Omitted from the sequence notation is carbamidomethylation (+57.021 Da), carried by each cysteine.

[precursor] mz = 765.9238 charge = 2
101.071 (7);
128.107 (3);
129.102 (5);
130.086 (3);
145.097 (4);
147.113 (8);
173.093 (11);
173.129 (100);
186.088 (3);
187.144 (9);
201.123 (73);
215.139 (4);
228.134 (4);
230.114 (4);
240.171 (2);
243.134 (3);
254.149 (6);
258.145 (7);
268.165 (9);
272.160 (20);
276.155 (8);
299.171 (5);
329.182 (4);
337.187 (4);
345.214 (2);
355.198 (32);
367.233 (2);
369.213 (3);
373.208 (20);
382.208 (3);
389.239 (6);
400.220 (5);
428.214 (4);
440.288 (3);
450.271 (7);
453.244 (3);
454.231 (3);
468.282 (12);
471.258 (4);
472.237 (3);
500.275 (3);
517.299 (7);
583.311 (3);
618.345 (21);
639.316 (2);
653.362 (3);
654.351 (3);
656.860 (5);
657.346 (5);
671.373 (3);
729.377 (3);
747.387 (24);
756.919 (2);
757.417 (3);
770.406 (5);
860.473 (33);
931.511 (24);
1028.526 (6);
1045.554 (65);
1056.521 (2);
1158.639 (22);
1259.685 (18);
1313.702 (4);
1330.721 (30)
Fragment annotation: {"y1+": 147.113, "y2+": 276.155, "y3+": 389.239, "y4+": 517.299, "y5+": 618.345, "y6+": 747.387, "y7+": 860.473, "y8+": 931.511, "y9+": 1045.554, "y10+": 1158.639, "y11+": 1259.685, "y12+": 1330.721, "b2+": 201.123, "b3+": 272.160, "b4+": 373.208, "b7+": 671.373, "y1-H2O+": 129.102, "y1-NH3+": 130.086, "y2-H2O+": 258.145, "y4-NH3+": 500.275, "y6-H2O+": 729.377, "y9-NH3+": 1028.526, "y12-NH3+": 1313.702, "y12-H2O++": 656.860, "y12-NH3++": 657.346, "b3-H2O+": 254.149, "b4-H2O+": 355.198, "b5-H2O+": 468.282, "b6-NH3+": 583.311, "b7-H2O+": 653.362, "b7-NH3+": 654.351, "a2+": 173.129, "a4+": 345.214, "precursor-H2O++": 756.919, "int. AT-CO": 145.097, "int. AT": 173.093, "int. NA": 186.088, "int. TI-CO": 187.144, "int. TI": 215.139, "int. IN": 228.134, "int. TQ": 230.114, "int. LE": 243.134, "int. INA": 299.171, "int. TIN": 329.182, "int. ATIN": 400.220, "int. NALE": 428.214, "int. LETQ": 472.237, "immonium Q": 101.071, "precursor-H2O++ M+1": 757.417}
Top candidate: TVATINALETQIEK
Match confidence: almost certain
Competing matches: n/a
Mods: none
Formula: C66H115N17O24
Mass error: +1.9 ppm
Share of listed intensity explained: 92%
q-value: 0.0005
Protein match: Protein translocase subunit SecA (secA, Q2SZH4)
Residues: 24-37
Order not shown by the fragments: T1-V2

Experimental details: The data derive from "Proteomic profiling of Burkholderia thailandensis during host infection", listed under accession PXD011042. The study covers Homo sapiens and Burkholderia thailandensis. Conditions of this sample: extract: total lysate (input); fraction: gel band 9. The protease used was trypsin. MS/MS acquired on Q Exactive.